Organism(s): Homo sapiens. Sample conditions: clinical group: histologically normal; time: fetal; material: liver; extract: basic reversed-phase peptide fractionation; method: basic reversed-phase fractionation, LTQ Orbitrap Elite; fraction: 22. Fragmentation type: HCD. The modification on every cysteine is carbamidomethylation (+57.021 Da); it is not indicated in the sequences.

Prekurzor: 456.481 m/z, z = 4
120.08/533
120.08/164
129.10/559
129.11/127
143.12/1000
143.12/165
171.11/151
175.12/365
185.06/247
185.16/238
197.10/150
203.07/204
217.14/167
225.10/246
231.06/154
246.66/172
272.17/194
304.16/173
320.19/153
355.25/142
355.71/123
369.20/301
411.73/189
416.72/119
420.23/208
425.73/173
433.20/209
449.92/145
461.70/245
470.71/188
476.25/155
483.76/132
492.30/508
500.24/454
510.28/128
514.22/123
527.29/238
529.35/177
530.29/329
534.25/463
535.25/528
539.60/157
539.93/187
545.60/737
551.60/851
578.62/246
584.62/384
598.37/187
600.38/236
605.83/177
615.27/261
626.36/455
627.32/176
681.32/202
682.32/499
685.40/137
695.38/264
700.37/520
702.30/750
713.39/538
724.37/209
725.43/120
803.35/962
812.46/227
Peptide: AVGRLEAVSHTSDMHRG [0.98]
Molecular formula: C74H123N27O25S; Protein match: Adenylyl cyclase-associated protein 1 (CAP1, Q01518); Position in protein: 14-30; Taxon: Homo sapiens; Precursor neutral mass: 1821.895 Da
Peak labels:
120.08/533 ?
120.08/164 ?
129.10/559 ?
129.11/127 ?
143.12/1000 a2
143.12/165 ?
171.11/151 b2
175.12/365 ?
185.06/247 ?
185.16/238 ?
197.10/150 ?
203.07/204 ?
217.14/167 ?
225.10/246 ?
231.06/154 ?
246.66/172 ?
272.17/194 ?
304.16/173 ?
320.19/153 ?
355.25/142 ?
355.71/123 ?
369.20/301 y3
411.73/189 ?
416.72/119 ?
420.23/208 ?
425.73/173 ?
433.20/209 ?
449.92/145 ?
461.70/245 y8-H2O++
470.71/188 y8++
476.25/155 ?
483.76/132 ?
492.30/508 ?
500.24/454 y4
510.28/128 ?
514.22/123 y9++
527.29/238 ?
529.35/177 ?
530.29/329 ?
534.25/463 ?
535.25/528 ?
539.60/157 ?
539.93/187 ?
545.60/737 ?
551.60/851 y15+++
578.62/246 ?
584.62/384 y16+++
598.37/187 a6
600.38/236 ?
605.83/177 ?
615.27/261 y5
626.36/455 b6
627.32/176 ?
681.32/202 ?
682.32/499 ?
685.40/137 ?
695.38/264 ?
700.37/520 ?
702.30/750 y6
713.39/538 ?
724.37/209 ?
725.43/120 ?
803.35/962 y7
812.46/227 ?